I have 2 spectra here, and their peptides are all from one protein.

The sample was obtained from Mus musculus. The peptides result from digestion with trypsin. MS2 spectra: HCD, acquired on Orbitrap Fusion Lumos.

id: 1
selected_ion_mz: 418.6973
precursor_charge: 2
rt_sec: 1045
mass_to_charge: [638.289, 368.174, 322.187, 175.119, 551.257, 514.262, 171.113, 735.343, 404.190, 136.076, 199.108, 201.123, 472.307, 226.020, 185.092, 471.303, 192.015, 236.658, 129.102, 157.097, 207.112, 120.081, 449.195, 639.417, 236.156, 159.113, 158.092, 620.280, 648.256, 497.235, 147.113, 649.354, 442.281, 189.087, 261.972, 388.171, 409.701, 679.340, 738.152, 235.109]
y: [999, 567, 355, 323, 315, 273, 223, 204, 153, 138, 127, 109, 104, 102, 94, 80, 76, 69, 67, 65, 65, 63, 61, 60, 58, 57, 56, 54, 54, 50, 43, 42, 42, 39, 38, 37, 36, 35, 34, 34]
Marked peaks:
immonium F: 120.08
internal PS-CO: 157.10
y1-NH3: 158.09
a2: 171.11
y1: 175.12
internal PS: 185.09
b2: 199.11
internal SF-CO: 207.11
internal SF: 235.11
y6++: 368.17
y3: 404.19
y4: 551.26
y5-H2O: 620.28
y5: 638.29
y6: 735.34
What it could be:
  TPSFNDR, probability 99%

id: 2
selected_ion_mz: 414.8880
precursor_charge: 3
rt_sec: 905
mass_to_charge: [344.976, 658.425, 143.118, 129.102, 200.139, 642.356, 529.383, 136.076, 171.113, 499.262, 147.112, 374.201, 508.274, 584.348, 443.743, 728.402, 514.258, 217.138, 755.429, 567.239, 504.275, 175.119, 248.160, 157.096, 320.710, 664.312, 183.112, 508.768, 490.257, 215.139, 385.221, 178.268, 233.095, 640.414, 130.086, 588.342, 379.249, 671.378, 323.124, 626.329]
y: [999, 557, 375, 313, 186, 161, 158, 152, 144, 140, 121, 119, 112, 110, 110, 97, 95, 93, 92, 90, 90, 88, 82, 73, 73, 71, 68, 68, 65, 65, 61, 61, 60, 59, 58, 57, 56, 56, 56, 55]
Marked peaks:
y1-H2O: 129.10
y1-NH3: 130.09
y1: 147.11
a2: 200.14
y2: 248.16
y3: 385.22
y7++: 443.74
y8-H2O++: 499.26
y8++: 508.27
y4: 514.26
y5: 642.36
y6: 755.43
What it could be:
  NLEMIKEHTK, probability 99%

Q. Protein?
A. Steroid 17-alpha-hydroxylase/17,20 lyase (Cyp17a1, P27786).

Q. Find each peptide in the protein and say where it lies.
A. NLEMIKEHTK (227-236), TPSFNDR (340-346).

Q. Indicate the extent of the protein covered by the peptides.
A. The covered part amounts to 17 of 507 residues (3%).